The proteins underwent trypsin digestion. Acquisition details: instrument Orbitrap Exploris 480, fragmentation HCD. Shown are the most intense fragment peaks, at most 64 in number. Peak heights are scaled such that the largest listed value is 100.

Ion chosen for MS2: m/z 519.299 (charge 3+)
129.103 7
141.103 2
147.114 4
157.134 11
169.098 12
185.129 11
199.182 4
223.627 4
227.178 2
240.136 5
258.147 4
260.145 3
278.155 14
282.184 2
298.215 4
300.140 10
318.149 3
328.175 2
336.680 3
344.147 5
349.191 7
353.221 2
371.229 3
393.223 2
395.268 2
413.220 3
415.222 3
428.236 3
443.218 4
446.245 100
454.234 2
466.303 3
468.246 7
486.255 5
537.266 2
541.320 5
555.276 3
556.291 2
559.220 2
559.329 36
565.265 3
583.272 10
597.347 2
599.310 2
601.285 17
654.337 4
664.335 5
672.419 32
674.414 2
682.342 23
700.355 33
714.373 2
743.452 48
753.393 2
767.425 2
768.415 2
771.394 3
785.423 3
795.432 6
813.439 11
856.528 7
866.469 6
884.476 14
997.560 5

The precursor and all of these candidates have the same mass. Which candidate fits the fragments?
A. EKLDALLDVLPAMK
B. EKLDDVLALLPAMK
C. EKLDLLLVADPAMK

Candidate B.

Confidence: firm
Marked peaks: y1 at 147.114, y2 at 278.155, y3 at 349.191, y4 at 446.245, y4++ at 223.627, y5 at 559.329, y6 at 672.419, y7 at 743.452, y8 at 856.528, b2 at 258.147, b3 at 371.229, b4 at 486.255, b5 at 601.285, b6 at 700.355, b7 at 813.439, b8 at 884.476, b9 at 997.560, y1-H2O at 129.103, y2-H2O at 260.145, y4-H2O at 428.236, b2-H2O at 240.136, b3-H2O at 353.221, b4-H2O at 468.246, b5-H2O at 583.272, b6-H2O at 682.342, b7-H2O at 795.432, b8-H2O at 866.469, internal PA-CO at 141.103, internal LA-CO at 157.134, internal PA at 169.098, internal LA at 185.129, internal LL-CO at 199.182, internal LL at 227.178, internal LPA at 282.184, internal LAL at 298.215, internal PAM at 300.140, internal LDD at 344.147, internal ALLP at 395.268, internal LPAM at 413.220, internal LDDV at 443.218